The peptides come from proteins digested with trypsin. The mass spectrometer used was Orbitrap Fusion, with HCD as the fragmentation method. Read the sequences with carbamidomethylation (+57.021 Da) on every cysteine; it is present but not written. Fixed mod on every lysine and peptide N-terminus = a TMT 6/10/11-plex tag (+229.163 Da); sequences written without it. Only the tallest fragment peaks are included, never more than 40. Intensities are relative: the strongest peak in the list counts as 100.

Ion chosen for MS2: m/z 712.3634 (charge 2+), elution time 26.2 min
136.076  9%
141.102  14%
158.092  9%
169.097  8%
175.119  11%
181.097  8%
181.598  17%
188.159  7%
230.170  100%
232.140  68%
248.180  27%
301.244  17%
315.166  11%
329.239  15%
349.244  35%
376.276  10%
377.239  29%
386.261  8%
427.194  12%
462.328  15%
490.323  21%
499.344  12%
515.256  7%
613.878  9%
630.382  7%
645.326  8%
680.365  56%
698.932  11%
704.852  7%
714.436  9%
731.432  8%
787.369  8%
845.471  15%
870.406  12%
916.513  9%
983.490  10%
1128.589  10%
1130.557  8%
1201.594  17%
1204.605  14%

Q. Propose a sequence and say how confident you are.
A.
- FLM[Oxidation]GTNAPDGR, 99%

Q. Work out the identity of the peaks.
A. 158.092 [y1-NH3]; 175.119 [y1]; 230.170 [cleaved tag]; 232.140 [y2]; 349.244 [a1]; 377.239 [b1]; 427.194 [y4-NH3]; 462.328 [a2]; 490.323 [b2]; 515.256 [y5]; 630.382 [b4-CH4SO]; 680.365 [precursor-CH4SO++]; 731.432 [b5-CH4SO]; 787.369 [y8]; 845.471 [b6-CH4SO]; 870.406 [y9-CH4SO]; 916.513 [b7-CH4SO]; 983.490 [y10-CH4SO]; 1128.589 [b9-CH4SO]

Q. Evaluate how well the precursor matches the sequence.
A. The m/z should be 712.3637 in theory, so the error is -0.4 ppm.

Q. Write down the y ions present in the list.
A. y1, y2, y5 and y8.

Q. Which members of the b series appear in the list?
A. b1 and b2.

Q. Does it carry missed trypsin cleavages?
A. There are none.